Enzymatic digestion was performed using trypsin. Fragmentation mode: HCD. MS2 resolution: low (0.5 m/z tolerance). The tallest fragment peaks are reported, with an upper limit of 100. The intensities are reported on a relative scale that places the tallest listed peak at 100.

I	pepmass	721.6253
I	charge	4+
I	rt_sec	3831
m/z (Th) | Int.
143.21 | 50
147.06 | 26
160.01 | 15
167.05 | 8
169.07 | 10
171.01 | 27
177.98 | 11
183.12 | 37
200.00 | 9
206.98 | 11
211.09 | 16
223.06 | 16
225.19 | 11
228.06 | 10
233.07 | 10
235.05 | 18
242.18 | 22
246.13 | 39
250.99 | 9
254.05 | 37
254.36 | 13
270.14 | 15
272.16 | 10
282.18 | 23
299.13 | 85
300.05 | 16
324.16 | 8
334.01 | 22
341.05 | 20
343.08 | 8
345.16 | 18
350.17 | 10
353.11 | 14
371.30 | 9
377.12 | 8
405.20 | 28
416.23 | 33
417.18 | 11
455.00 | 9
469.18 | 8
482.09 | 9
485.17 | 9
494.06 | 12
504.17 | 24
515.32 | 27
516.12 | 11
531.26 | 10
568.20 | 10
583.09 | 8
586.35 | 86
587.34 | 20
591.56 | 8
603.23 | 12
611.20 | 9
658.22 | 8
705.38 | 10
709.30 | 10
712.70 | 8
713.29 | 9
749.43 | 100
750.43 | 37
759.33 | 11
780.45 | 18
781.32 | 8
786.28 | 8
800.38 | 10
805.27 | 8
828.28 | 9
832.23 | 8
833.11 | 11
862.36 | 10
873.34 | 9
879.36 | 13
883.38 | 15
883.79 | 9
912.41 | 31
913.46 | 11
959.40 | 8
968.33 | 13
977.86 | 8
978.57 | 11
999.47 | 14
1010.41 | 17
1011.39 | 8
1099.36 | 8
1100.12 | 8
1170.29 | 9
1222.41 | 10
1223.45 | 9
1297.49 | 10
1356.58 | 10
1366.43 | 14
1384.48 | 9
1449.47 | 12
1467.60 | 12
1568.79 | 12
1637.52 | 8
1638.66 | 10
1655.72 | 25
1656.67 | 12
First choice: [Carbamidomethyl]-LKPIAAEVYEHTEGSTTSYYAVAVVK (medium); or LK[Carbamidomethyl]PIAAEVYEHTEGSTTSYYAVAVVK (very low)
The fragments leave the site open.
Annotated peaks (top candidate):
147.06,y1
246.13,y2
345.16,y3
416.23,y4
515.32,y5
586.35,y6
749.43,y7
912.41,y8
999.47,y9
171.01,b1
299.13,b2
780.45,b7
705.38,b12^2+
712.70,b19^3+
282.18,b2-17
833.11,b15-18^2+
883.38,b16-18^2+
143.21,a1
862.36,b8-17 or y24^3+
417.18,y4 isotope
516.12,y5 isotope
587.34,y6 isotope
750.43,y7 isotope
781.32,b7 isotope
913.46,y8 isotope